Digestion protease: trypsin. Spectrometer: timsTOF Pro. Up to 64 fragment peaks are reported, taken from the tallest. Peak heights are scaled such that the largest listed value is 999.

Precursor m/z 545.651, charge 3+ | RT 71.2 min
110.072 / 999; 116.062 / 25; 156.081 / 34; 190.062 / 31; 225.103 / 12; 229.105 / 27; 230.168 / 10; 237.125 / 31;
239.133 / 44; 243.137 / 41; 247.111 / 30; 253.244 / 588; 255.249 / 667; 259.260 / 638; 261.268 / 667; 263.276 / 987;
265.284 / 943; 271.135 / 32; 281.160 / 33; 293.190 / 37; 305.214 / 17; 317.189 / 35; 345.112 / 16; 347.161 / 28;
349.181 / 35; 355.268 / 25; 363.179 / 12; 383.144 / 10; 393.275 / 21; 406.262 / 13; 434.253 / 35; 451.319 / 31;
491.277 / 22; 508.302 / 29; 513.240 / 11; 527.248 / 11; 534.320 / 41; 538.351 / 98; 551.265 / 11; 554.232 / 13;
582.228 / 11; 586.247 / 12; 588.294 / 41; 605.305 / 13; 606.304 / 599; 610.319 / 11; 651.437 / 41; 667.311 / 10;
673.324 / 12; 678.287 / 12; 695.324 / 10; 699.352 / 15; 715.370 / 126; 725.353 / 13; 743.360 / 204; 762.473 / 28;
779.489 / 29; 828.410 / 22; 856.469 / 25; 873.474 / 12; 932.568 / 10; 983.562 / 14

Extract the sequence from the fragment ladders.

Precursor m/z 545.651 at 3+ works out to 1633.931 Da neutral mass.

With water plus a proton (19.018) as the starting point, the y ladder from the C-terminus reads:
y1 451.319: +432.301 = K(+304.21)
y2 538.351: +87.032 = S
y3 651.437: +113.086 = L/I
y4 779.489: +128.052 = Q
Mass difference, last y ion to MH+: 855.45 = a gap of unknown composition

b series, N-terminal residue first, counted from a proton (1.007):
b1 434.253: +433.246 = E with the terminal +304.21
b2 491.277: +57.024 = G
b3 606.304: +115.027 = D
b4 743.360: +137.056 = H

b 743.360 plus y 779.489 differs from the neutral mass plus two protons by 113.10 = L/I

The peptide [+304.2071]-EGDHLQLSK[+304.2071] is the match, with a theoretical mass of 1633.928 Da. The masses do not tell L from I, so that choice is not read from the ladders.

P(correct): 99%
Interpreted peaks:
| m/z | ion |
|---|---|
| 110.072 | imm. H |
| 305.214 | intact tag |
| 363.179 | b4-H2O 2+ |
| 406.262 | a1 |
| 434.253 | b1 |
| 451.319 | y1 |
| 491.277 | b2 |
| 538.351 | y2 |
| 588.294 | b3-H2O |
| 606.304 | b3 |
| 651.437 | y3 |
| 715.370 | a4 |
| 725.353 | b4-H2O |
| 743.360 | b4 |
| 762.473 | y4-NH3 |
| 779.489 | y4 |